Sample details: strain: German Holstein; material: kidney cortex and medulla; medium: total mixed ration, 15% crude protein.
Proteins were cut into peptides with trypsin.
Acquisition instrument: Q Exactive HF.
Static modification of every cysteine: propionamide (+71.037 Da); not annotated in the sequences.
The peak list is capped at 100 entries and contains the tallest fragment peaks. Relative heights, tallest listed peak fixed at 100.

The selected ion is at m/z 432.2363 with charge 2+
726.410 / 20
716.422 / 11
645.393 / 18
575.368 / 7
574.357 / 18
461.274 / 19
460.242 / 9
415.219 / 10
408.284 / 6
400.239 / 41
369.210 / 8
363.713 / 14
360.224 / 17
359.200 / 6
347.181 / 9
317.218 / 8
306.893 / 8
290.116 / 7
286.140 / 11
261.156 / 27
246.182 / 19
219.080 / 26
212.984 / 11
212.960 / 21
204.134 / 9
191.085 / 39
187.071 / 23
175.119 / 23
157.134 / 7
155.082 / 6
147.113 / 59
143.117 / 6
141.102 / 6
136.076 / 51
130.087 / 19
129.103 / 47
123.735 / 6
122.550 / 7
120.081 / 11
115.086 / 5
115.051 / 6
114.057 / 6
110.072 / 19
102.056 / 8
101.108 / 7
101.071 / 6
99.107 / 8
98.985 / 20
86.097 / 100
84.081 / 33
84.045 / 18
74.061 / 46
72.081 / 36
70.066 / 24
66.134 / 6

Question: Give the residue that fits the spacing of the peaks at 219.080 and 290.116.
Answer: A difference of 71.036 is observed; it matches alanine (A), residue mass 71.037.

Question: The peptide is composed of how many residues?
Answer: Number of residues: 9.

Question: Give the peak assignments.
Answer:
147.113 → y1
204.134 → y2
261.156 → y3
360.224 → y4
461.274 → y5
574.357 → y6
645.393 → y7
219.080 → b2
290.116 → b3
129.103 → y1-H2O
130.087 → y1-NH3
155.082 → b2-CH4SO
191.085 → a2
400.239 → precursor-CH4SO++
72.081 → immonium V
74.061 → immonium T
84.081 → immonium K-NH3
86.097 → immonium L/I
101.108 → immonium K

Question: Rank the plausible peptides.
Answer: M(+15.99)AALTVGGK, 99%